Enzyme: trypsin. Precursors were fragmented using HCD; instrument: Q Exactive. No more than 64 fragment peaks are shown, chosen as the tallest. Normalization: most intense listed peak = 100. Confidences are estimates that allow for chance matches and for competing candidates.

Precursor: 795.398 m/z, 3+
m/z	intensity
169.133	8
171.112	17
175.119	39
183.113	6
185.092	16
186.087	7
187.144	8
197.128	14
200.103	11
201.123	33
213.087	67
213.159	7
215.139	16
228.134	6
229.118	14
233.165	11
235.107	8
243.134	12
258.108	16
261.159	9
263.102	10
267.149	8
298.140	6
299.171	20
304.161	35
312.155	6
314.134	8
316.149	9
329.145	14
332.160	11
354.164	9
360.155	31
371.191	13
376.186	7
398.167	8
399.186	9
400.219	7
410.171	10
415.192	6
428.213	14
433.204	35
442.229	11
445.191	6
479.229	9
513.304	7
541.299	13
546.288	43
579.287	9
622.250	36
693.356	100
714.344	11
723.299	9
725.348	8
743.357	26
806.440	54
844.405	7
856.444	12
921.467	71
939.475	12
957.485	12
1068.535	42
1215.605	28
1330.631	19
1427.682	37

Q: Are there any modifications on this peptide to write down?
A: Nope.

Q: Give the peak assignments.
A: 693.356 = y5, 921.467 = y7, 213.087 = PD internal, 806.440 = y6, 546.288 = y4, 1068.535 = y8, 175.119 = y1, 1427.682 = y11, 622.250 = PDFFD internal, 304.161 = y2, 433.204 = y3, 201.123 = LS internal, 360.155 = PDF internal, 1215.605 = y9, 743.357 = b7, 299.171 = b3, 1330.631 = y10, 171.112 = b2, 215.139 = IT internal, 258.108 = QE internal, 185.092 = PD-CO internal, 229.118 = DI internal, 197.128 = IT-H2O internal, 428.213 = b4, 329.145 = AQE internal, 371.191 = QEL internal, 541.299 = b5, 243.134 = EL internal, 856.444 = b8, 957.485 = b9, 939.475 = b9-H2O, 200.103 = AQ internal, 233.165 = IF-CO internal, 714.344 = y11++, 442.229 = AQEL internal, 410.171 = DFF internal, 263.102 = DF internal, 316.149 = LSD internal, 261.159 = IF internal, 187.144 = IT-CO internal, 725.348 = b7-H2O, 235.107 = DF-CO internal, 314.134 = TPD internal, 376.186 = FDI internal, 513.304 = a5, 400.219 = a4, 445.191 = ELSD internal, 298.140 = LSD-H2O internal, 415.192 = y3-H2O, 183.113 = LS-H2O internal

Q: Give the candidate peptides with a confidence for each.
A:
- VAQELSDITPDFFDIFIEER 0.90

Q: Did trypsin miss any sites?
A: There are none.

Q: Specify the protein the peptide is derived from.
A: TldD protein (tldD, B5Y9Y2, Coprothermobacter proteolyticus), residues 10 to 29.

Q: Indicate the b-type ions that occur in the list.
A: b2, b3, b4, b5, b7, b8 and b9.